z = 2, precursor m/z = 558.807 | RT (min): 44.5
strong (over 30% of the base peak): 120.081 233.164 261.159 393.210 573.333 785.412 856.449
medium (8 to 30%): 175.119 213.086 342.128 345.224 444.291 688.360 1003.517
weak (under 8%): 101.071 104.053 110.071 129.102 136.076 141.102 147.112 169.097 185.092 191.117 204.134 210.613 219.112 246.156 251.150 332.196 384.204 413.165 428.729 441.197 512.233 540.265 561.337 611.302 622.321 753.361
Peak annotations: y1 +R = 175.119, y2 +A = 246.156, y3 +V = 345.224, y4 +V = 444.291, y5 +E = 573.333, y6 +D = 688.360, y7 +P = 785.412, y7²⁺ = 393.210, y8 +A = 856.449, y8²⁺ = 428.729, y9 +F = 1003.517, b2 +IF = 261.159, b3 +A = 332.196, y7-H2O²⁺ = 384.204, a2 = 233.164, internal AP-CO = 141.102, internal AP = 169.097, internal PD-CO = 185.092, internal FA-CO = 191.117, internal PD = 213.086, internal FA = 219.112, internal PDE = 342.128, internal APDE = 413.165, internal PDEV = 441.197, internal PDEVV = 540.265, internal PDEVVA = 611.302, imm(F) = 120.081
Candidates, best first:
1. IFAPDEVVAR	near certain
Modified residues: none
Explained intensity: 94%
Backbone bonds with an ion: 9 of 9
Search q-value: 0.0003
Source protein: 60S ribosomal protein L18a (LOC116301669, A0A6P8IIP3)
Residues: 32-41
Precursor neutral mass: 1115.599 Da
Order not shown by the fragments: none

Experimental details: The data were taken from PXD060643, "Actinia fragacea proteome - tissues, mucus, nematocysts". Species sampled: Actinia fragacea. The sample: material: nematocysts; extract: SDT buffer protein extract, trypsin digest. Proteins were proteolysed with trypsin. Which instrument? Q Exactive HF.